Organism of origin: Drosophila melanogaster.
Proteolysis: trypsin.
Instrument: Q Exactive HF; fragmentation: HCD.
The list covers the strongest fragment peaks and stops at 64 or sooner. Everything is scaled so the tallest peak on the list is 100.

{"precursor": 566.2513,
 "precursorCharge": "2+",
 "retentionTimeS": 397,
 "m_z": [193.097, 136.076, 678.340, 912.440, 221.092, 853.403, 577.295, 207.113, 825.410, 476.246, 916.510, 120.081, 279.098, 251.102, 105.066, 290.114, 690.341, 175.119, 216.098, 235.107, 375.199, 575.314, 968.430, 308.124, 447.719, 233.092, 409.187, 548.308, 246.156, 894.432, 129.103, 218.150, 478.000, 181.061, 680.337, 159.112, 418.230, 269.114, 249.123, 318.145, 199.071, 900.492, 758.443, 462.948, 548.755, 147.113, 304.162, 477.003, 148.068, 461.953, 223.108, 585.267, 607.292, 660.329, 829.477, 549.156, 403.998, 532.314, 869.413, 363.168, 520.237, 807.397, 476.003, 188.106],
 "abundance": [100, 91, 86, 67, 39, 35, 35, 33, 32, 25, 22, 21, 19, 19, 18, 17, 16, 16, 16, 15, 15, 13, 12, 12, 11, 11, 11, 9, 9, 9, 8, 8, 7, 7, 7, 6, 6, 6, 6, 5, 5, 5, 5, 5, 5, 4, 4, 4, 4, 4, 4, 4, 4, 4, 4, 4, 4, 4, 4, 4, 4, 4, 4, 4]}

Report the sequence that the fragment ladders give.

With a charge of 2+, the precursor at m/z 566.2513 amounts to 1130.488 Da as a neutral molecule.

y series from the C-terminal end, starting value H2O + H+ (19.018):
y1 175.119: +156.101 = R
y2 246.156: +71.037 = A
y3 375.199: +129.043 = E
y4 476.246: +101.047 = T
y5 575.314: +99.068 = V
y6 690.341: +115.027 = D
y7 853.403: +163.062 = Y
y8 968.430: +115.027 = D
Taking the last y ion from MH+ leaves 163.07 = Y

Matched to YDYDVTEAR, 1130.488 Da calc.

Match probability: 99%
Annotated peaks: 136.076 -> imm(Y), 175.119 -> y1+, 246.156 -> y2+, 251.102 -> a2+, 279.098 -> b2+, 375.199 -> y3+, 476.246 -> y4+, 575.314 -> y5+, 690.341 -> y6+, 853.403 -> y7+, 968.430 -> y8+